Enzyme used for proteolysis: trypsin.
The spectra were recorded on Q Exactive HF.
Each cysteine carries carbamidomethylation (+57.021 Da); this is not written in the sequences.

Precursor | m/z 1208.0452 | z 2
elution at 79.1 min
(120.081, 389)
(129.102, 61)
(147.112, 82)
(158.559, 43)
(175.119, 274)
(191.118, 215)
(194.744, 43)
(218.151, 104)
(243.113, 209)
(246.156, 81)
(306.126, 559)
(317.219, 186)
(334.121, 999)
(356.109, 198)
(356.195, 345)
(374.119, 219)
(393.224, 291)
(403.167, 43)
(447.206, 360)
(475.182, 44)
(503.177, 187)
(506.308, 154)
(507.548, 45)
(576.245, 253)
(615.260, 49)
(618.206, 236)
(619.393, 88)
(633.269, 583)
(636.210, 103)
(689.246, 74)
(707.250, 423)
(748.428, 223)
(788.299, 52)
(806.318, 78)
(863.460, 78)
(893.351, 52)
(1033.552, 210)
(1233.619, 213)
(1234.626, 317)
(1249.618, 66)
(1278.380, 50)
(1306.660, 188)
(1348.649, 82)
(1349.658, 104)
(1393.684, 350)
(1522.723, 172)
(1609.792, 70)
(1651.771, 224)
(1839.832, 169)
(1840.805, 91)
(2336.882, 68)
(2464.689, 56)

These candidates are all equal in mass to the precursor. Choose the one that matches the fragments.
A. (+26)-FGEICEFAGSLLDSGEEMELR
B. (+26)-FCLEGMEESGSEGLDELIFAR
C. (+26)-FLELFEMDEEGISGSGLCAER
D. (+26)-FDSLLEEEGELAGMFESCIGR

Choice B ((+26)-FCLEGMEESGSEGLDELIFAR). b and y ions with a match: 2 for A, 19 for B, 1 for C and 1 for D.

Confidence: 0.90
Marked peaks:
- b2, 334.121
- b5, 633.269
- a2, 306.126
- imm F, 120.081
- b3, 447.206
- y13, 1393.684
- y3, 393.224
- y1, 175.119
- b4, 576.245
- y15, 1651.771
- y6, 748.428
- y9, 1033.552
- y12, 1306.660
- y14, 1522.723
- y17, 1839.832
- y4, 506.308
- y5, 619.393
- y2, 246.156
- y7, 863.460
- y11, 1249.618
- b7, 893.351
- b5-H2O, 615.260